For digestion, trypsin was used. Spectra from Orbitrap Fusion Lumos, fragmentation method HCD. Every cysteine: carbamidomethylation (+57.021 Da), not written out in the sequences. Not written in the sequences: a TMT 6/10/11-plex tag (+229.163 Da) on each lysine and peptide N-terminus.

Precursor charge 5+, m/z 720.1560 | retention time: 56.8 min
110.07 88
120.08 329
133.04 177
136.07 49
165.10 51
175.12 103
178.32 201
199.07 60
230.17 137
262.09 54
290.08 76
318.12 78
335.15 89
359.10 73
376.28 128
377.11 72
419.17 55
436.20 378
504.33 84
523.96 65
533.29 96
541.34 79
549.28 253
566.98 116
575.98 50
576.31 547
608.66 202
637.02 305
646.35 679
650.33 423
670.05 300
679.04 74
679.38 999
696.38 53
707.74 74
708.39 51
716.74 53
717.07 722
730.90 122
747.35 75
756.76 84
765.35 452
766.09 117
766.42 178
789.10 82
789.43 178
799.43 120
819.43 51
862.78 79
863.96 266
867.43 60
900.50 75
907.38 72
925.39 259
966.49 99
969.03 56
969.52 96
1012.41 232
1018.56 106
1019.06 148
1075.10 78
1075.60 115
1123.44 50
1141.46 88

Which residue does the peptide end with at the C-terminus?
R (arginine).

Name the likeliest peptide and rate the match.
1. TVYCNVHKHEPLVLFCESCDTLTCR, probability 0.99

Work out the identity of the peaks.
- 110.07: imm(H)
- 120.08: imm(F)
- 133.04: imm(C(cam))
- 136.07: imm(Y)
- 175.12: y1
- 230.17: tag ion
- 262.09: int. TC
- 290.08: int. CE
- 318.12: y2-NH3
- 335.15: y2
- 359.10: int. CES-H2O
- 377.11: int. CES
- 419.17: y3-NH3
- 436.20: y3
- 533.29: b9+++
- 549.28: y4
- 576.31: b10+++
- 608.66: b11+++
- 646.35: b12+++
- 650.33: y5
- 679.38: b13+++
- 717.07: b14+++
- 730.90: b8++
- 747.35: y6-H2O
- 765.35: y6
- 766.09: b15+++
- 799.43: b9++
- 819.43: b16+++
- 863.96: b10++
- 867.43: b5
- 907.38: y7-H2O
- 925.39: y7
- 966.49: b6
- 969.03: b12++
- 1012.41: y8
- 1018.56: b13++
- 1019.06: b13++ 13C
- 1075.10: b14++
- 1075.60: b14++ 13C
- 1123.44: y9-H2O
- 1141.46: y9

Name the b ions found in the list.
b5, b6, b8, b9, b10, b11, b12, b13, b14, b15 and b16.